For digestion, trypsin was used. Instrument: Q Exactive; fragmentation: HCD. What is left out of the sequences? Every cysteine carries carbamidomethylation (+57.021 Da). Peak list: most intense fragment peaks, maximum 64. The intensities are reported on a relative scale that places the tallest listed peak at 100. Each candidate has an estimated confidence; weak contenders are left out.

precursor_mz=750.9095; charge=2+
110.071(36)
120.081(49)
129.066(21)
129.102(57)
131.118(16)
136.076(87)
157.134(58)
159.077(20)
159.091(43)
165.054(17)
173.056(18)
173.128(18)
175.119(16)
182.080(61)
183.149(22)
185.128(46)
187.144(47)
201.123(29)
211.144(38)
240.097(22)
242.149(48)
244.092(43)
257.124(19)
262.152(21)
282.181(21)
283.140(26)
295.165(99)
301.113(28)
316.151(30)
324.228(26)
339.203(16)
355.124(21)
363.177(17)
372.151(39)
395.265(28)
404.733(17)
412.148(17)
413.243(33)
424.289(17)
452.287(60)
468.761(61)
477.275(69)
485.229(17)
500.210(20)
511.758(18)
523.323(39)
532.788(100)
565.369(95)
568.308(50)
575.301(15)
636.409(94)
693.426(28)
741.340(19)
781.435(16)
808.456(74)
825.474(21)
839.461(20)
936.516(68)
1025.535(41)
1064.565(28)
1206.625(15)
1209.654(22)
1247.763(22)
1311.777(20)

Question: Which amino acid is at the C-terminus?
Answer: The residue is tyrosine (Y).

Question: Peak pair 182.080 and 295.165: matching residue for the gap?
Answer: The distance between the peaks is 113.085, which fits the residue mass of leucine or isoleucine (L/I), 113.084.

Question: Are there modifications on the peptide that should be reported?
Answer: No, none.

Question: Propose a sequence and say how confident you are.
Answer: IPIAGIAGDQQAALY (almost certain, 99%)

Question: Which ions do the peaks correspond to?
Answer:
- immonium Y, 136.076
- y1, 182.080
- a2, 183.149
- b2, 211.144
- internal IAG, 242.149
- internal AGD, 244.092
- internal PIA, 282.181
- y2, 295.165
- internal GDQ, 301.113
- b3, 324.228
- internal PIAG, 339.203
- internal DQQ, 372.151
- b4, 395.265
- a5, 424.289
- b5, 452.287
- internal PIAGIA, 523.323
- b6, 565.369
- b7, 636.409
- b8, 693.426
- b9, 808.456
- b10, 936.516
- b11, 1064.565